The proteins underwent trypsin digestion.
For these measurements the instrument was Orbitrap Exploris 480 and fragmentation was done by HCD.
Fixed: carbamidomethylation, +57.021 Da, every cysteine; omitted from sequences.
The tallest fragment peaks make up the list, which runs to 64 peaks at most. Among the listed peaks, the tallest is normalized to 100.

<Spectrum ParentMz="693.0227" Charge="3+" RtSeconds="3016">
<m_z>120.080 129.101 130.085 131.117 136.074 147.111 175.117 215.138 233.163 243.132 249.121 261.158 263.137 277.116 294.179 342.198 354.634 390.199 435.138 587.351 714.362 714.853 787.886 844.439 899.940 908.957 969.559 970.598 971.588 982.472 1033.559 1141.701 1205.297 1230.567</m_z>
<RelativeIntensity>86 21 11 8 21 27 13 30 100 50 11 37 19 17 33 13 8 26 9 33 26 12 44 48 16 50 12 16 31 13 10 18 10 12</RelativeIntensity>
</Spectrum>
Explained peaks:
m/z 120.08: F immonium
m/z 129.10: y1-H2O
m/z 130.09: y1-NH3
m/z 147.11: y1
m/z 215.14: int. EL-CO
m/z 233.16: a2
m/z 243.13: int. EL
m/z 249.12: int. FE-CO
m/z 261.16: b2
m/z 277.12: int. FE
m/z 294.18: y2
m/z 390.20: b3
m/z 587.35: y5
m/z 714.36: y12²⁺
m/z 787.89: y13²⁺
m/z 844.44: y14²⁺
m/z 899.94: y15-H2O²⁺
m/z 908.96: y15²⁺
m/z 969.56: y8
m/z 982.47: y16²⁺
Plausible peptides: {"LFELFEEAERPEPPVFK": "probable, 90%"}
Modifications: none
Chemical formula: C99H145N21O28
Calculated mass: 2076.0568 Da
Precursor error: -5.1 ppm
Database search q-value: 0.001